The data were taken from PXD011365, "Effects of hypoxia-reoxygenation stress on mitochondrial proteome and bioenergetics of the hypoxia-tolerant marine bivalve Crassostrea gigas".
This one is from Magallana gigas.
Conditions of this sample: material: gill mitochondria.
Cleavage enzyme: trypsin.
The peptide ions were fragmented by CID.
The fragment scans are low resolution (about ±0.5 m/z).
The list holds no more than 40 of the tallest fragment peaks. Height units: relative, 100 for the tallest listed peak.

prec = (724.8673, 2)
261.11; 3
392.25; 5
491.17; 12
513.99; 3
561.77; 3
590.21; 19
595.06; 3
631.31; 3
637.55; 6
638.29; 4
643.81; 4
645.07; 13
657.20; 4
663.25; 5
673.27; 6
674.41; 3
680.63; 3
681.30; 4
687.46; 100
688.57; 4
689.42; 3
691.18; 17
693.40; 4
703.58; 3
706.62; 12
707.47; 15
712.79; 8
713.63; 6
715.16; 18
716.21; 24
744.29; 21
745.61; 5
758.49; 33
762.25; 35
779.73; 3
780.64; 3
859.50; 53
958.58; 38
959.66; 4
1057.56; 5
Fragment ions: {"261.11": "b2", "392.25": "b3", "491.17": "b4", "590.21": "b5 or y6", "595.06": "y12^2+", "663.25": "a6", "673.27": "b6-H2O", "674.41": "b6-H2O M+1", "687.46": "y7", "688.57": "y7 M+1", "691.18": "b6", "744.29": "b7-H2O", "758.49": "y8", "762.25": "b7", "859.50": "y9", "958.58": "y10", "959.66": "y10 M+1", "1057.56": "y11"}
Proposed peptide: MEMVVTAPASGTVR
Conf.: 0.99
Modified residues: none; Chemical formula: C60H105N17O20S2; Calculated monoisotopic mass: 1447.7163 Da; Cleavages seen: 6 of 13; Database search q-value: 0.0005; Precursor neutral mass: 1447.720 Da